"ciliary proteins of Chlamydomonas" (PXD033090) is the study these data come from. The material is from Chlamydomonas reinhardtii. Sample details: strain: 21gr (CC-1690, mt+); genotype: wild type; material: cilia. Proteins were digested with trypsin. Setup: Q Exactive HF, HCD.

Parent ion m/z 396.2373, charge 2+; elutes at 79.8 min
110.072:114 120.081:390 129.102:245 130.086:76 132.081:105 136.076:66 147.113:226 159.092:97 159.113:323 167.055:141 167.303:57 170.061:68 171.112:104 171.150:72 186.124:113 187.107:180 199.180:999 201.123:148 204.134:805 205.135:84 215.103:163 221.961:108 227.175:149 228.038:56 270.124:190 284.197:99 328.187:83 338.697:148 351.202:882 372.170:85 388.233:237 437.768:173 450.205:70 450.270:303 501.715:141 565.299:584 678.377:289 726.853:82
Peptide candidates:
1) LLDVFGK - near certain, 99%
Modifications: none | Elemental formula: C38H62N8O10 | Precursor mass error: +1.5 ppm | Bond coverage: 6 of 6 | Protein match: Alpha-tubulin N-acetyltransferase (CHLRE_07g345150v5, A0A2K3DKX5) | Precursor neutral mass: 790.460 Da | Residues the ladder does not order: none
Peak annotations: y1 = 147.113, y2 = 204.134, y3 = 351.202, y4 = 450.270, y5 = 565.299, y6 = 678.377, b2 = 227.175, y1-H2O = 129.102, y1-NH3 = 130.086, y2-H2O = 186.124, y2-NH3 = 187.107, a2 = 199.180, int. DV = 215.103, int. LDV = 328.187, F immonium = 120.081, y2 13C = 205.135